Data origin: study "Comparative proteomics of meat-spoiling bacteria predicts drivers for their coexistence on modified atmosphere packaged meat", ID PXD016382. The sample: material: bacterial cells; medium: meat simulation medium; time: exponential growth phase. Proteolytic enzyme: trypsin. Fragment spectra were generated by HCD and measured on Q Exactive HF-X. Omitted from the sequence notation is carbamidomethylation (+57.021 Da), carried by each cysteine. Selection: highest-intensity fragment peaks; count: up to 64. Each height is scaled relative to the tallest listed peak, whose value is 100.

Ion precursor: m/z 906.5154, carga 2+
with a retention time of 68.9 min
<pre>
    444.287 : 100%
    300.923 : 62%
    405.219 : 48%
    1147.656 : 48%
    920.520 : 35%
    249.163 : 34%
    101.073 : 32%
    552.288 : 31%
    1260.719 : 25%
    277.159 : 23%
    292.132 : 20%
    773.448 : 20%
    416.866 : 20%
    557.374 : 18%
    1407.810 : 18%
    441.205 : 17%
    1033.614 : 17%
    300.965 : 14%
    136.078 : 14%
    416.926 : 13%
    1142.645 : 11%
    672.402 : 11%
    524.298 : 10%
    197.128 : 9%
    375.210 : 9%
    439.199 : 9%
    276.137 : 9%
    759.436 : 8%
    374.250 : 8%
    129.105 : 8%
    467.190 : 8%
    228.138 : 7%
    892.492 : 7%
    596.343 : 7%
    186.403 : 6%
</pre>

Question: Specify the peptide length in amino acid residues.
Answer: It contains 15 residues.

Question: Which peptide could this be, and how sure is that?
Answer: IYQFINLFTDIPSLK
Conf.: near certain

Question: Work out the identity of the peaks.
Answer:
immonium Q	101.073
y1-H2O	129.105
immonium Y	136.078
IN internal	228.138
a2	249.163
QF internal	276.137
b2	277.159
YQ internal	292.132
FIN internal	375.210
b3	405.219
y4	444.287
a4	524.298
b4	552.288
y5	557.374
y6	672.402
y13-H2O²⁺	759.436
y7	773.448
y8	920.520
y9	1033.614
y10	1147.656
y12	1407.810

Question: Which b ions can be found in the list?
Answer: b2, b3 and b4.

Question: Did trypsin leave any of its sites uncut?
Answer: Missed cleavages: none.

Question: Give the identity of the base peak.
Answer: The ion y4 gives the peak at m/z 444.287; it corresponds to the last 4 residues (PSLK), charge 1+.

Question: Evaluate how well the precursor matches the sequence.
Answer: The theoretical value, m/z 906.5007, yields a relative error of +16.2 ppm.